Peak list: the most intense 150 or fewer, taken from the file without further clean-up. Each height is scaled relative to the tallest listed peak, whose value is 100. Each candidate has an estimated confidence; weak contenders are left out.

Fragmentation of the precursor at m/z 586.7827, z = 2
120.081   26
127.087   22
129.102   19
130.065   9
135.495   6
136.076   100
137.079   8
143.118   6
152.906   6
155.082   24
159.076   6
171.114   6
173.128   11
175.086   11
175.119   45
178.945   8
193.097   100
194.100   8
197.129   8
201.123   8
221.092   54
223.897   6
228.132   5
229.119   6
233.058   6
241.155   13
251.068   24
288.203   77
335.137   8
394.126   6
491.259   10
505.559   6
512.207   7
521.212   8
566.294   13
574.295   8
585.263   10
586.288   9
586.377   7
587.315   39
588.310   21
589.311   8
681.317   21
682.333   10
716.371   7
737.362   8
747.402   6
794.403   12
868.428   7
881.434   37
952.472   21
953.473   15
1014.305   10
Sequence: GYASLDYDLR
Estimated probability: 0.99
Chemical formula: C52H77N13O18
Calculated monoisotopic mass: 1171.5510 Da
Share of listed intensity explained: 58%
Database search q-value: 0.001
Protein match: Elongation factor 4 (lepA, A0A918UX65)
Measured neutral mass: 1171.551 Da
Order not shown by the fragments: G1-Y2, Y7-D8
Fragment matches:
imm Y: 136.08
imm Y 13C: 137.08
internal AS: 159.08
internal SL-CO: 173.13
y1: 175.12
a2: 193.10
a2 13C: 194.10
internal SL: 201.12
b2: 221.09
internal LD: 229.12
y2: 288.20
internal DYD: 394.13
y4: 566.29
y5: 681.32
y6: 794.40
y7: 881.43
y8: 952.47
y8 13C: 953.47

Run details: Digestion of the proteins employed trypsin.